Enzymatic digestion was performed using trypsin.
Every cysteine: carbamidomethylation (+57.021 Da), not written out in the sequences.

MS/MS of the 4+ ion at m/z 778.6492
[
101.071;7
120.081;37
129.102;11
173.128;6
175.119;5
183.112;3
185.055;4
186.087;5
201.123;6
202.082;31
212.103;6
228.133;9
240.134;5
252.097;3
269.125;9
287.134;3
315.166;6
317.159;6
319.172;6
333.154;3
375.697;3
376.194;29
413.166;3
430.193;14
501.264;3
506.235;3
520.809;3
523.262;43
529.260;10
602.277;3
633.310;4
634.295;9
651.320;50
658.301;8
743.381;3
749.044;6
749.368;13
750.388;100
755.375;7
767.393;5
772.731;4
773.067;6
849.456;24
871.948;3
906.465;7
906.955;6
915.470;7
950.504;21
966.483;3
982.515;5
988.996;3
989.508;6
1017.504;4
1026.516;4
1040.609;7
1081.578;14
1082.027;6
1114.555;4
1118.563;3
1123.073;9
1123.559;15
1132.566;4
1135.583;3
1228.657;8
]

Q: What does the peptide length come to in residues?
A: It contains 29 residues.

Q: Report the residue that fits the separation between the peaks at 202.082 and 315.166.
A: Taking the difference yields 113.084, in agreement with leucine or isoleucine (L/I), residue mass 113.084.

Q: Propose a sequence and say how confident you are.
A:
#1 SNLDVEKPVVFKEDAASFGQTVVQFGGSR 0.99

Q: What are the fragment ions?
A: imm. Q 101.071; imm. F 120.081; int. TV-CO 173.128; y1+ 175.119; int. TV-H2O 183.112; b2-NH3+ 185.055; int. GQ 186.087; int. TV 201.123; b2+ 202.082; int. NL 228.133; int. GQT-H2O 269.125; int. GQT 287.134; b3+ 315.166; y6-H2O++ 317.159; y3+ 319.172; int. FGQ 333.154; y7++ 375.697; y4+ 376.194; b4-NH3+ 413.166; b4+ 430.193; a5+ 501.264; y5-NH3+ 506.235; y5+ 523.262; b5+ 529.260; y6-H2O+ 633.310; y6-NH3+ 634.295; y6+ 651.320; b6+ 658.301; y7+ 750.388; y8+ 849.456; b16++ 871.948; b17-H2O++ 906.465; b17-NH3++ 906.955; b17++ 915.470; y9+ 950.504; b9+ 982.515; b18++ 988.996; b19++ 1017.504; b10+ 1081.578; y11-NH3+ 1118.563; b21-NH3++ 1123.559; y11+ 1135.583; b11+ 1228.657

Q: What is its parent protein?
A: Integrin alpha-D (Itgad, Q3V0T4), residues 27 to 55.

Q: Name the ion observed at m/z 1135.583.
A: m/z 1135.583 is labelled y11+, which refers to the last 11 residues (GQTVVQFGGSR), charge 1+.

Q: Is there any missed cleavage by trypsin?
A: 1, on the C-terminal side of K12.

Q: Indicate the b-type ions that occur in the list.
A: b2, b3, b4, b5, b6, b9, b10, b11, b16, b17, b18 and b19.